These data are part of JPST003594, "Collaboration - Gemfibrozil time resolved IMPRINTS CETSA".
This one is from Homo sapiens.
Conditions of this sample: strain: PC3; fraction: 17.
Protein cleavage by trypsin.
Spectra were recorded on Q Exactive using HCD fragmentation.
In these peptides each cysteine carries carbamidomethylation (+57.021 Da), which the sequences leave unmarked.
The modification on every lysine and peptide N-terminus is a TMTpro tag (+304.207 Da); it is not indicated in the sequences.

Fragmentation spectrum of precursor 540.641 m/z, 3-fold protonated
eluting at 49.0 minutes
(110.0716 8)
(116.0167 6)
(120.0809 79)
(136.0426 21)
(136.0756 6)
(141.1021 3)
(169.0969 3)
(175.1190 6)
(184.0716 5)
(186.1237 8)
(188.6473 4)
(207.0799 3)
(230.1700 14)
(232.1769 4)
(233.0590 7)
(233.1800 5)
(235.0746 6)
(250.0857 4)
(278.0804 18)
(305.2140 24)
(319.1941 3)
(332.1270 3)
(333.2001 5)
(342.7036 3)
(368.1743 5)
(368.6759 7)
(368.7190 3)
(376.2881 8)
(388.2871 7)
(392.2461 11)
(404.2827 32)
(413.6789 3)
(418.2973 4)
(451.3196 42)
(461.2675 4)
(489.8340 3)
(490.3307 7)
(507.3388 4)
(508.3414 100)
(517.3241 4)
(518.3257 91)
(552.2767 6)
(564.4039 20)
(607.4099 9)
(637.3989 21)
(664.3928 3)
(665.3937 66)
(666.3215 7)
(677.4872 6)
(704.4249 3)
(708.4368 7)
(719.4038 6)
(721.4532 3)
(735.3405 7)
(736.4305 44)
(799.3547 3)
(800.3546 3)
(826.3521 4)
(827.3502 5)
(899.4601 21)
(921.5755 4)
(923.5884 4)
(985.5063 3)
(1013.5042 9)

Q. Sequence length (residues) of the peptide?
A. 9 amino acid residues.

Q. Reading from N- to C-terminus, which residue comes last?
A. Lysine (K)

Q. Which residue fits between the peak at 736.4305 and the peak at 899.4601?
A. The spacing of 163.0296 matches methionine (M) with dioxidation, whose residue mass is 163.0303.

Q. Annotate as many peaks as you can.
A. 451.3196: y1 +K, 508.3414: y2 +G, 607.4099: y3 +V, 721.4532: y4 +N, 404.2827: b1 +V, 518.3257: b2 +N, 665.3937: b3 +F, 736.4305: b4 +A, 899.4601: b5 +M[+31.9898], 1013.5042: b6 +N, 704.4249: y4-NH3, 719.4038: b4-NH3, 376.2881: a1, 490.3307: a2, 637.3989: a3, 708.4368: a4, 985.5063: a6, 207.0799: internal AM[+31.9898]-CO, 235.0746: internal AM[+31.9898], 250.0857: internal M[+31.9898]N-CO, 278.0804: internal M[+31.9898]N, 120.0809: imm. F, 305.2140: cleaved tag

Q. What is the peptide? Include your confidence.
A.
1. VNFAM[+31.9898]NVGK (very likely)

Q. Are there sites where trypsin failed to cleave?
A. Missed cleavages: none.

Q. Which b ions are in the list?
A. b1, b2, b3, b4, b5 and b6.

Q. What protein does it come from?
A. Pyruvate kinase PKM (PKM, P14618), residues 490 to 498.

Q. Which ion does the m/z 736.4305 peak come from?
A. m/z 736.4305 is identified as b4, representing the first 4 residues (VNFA), charge 1+.